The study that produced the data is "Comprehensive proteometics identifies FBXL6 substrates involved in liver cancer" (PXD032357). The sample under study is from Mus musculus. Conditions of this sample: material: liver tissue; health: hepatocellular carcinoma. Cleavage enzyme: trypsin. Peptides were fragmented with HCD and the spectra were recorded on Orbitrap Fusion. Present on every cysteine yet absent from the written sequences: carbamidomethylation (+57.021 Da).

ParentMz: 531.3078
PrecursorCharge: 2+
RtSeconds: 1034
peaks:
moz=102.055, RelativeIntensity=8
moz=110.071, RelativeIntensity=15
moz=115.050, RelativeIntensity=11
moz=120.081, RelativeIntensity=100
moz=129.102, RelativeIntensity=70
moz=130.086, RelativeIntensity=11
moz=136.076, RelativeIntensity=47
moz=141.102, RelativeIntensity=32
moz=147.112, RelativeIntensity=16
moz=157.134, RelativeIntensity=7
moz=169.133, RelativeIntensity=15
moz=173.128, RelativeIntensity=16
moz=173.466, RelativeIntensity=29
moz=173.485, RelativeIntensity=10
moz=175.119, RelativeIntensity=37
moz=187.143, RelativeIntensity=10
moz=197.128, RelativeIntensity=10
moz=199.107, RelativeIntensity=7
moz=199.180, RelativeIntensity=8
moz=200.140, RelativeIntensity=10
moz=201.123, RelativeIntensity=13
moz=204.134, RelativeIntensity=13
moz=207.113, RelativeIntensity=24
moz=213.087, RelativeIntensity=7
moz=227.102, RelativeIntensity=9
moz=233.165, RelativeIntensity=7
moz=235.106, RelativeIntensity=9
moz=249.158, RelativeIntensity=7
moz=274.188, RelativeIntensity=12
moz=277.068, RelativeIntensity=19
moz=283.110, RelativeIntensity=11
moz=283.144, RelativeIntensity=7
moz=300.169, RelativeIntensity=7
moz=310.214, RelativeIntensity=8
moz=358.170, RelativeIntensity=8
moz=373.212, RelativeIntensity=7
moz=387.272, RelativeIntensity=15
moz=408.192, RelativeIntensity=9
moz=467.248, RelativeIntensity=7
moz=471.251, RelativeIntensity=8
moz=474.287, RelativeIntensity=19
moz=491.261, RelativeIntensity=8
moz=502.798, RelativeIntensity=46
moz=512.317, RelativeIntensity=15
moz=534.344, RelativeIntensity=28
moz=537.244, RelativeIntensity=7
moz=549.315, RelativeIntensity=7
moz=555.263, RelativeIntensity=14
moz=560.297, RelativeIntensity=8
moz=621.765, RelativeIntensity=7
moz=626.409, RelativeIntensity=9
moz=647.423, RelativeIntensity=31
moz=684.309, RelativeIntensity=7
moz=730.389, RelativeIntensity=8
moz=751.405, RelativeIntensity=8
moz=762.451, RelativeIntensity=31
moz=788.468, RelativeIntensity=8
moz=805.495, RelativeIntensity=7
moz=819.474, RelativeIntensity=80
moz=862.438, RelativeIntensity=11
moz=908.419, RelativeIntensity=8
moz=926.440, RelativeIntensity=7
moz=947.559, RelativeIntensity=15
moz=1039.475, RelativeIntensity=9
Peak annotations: y1 (175.119); y2 (274.188); y3 (387.272); y4 (534.344); y5 (647.423); y6 (762.451); y7 (819.474); b2 (300.169); y6-17^2+ (373.212); b2-17 (283.144); F immonium (120.081)
Candidate sequences:
  K[GG]GDIFLVR (99%)
Explained intensity: 33% | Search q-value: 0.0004 | Organism: Mus musculus | Neutral mass: 1060.601 Da